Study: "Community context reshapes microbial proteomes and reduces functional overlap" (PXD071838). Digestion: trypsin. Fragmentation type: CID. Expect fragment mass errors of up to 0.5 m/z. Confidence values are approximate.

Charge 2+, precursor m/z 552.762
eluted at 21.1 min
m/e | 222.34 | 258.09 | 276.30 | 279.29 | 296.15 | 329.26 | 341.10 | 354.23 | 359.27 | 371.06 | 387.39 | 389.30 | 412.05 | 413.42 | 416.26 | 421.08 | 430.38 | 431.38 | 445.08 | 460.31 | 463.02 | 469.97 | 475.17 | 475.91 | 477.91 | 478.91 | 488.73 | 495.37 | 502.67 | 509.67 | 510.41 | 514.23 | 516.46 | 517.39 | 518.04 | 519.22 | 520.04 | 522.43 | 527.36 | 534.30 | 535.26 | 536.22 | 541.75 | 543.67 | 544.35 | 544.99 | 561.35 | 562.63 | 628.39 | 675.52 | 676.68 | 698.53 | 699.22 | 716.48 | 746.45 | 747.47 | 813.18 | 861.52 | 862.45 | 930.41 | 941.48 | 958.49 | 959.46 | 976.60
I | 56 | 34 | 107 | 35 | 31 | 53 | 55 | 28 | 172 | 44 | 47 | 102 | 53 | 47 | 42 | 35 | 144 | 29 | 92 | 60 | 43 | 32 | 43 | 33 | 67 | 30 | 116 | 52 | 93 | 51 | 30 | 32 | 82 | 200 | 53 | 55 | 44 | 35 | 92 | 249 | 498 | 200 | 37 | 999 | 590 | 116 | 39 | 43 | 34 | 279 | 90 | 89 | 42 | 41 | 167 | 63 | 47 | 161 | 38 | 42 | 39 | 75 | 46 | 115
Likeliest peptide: AGDDANTALEK [confident]
Chemical formula: C44H73N13O20
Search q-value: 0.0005
Taxon: Butyrivibrio fibrisolvens
Residues whose order the peaks leave open: N6-T7, E10-K11
Marked peaks: 276.30 -> y2 +EK, 389.30 -> y3 +L, 460.31 -> y4 +A, 675.52 -> y6 +NT, 746.45 -> y7 +A, 861.52 -> y8 +D, 976.60 -> y9 +D, 517.39 -> y10^2 +G, 359.27 -> b4, 430.38 -> b5 +A, 716.48 -> b8 +NTA, 527.36 -> b6-17, 628.39 -> b7-17, 941.48 -> b10-17, 543.67 -> p-18^2, 676.68 -> y6+i, 747.47 -> y7+i, 862.45 -> y8+i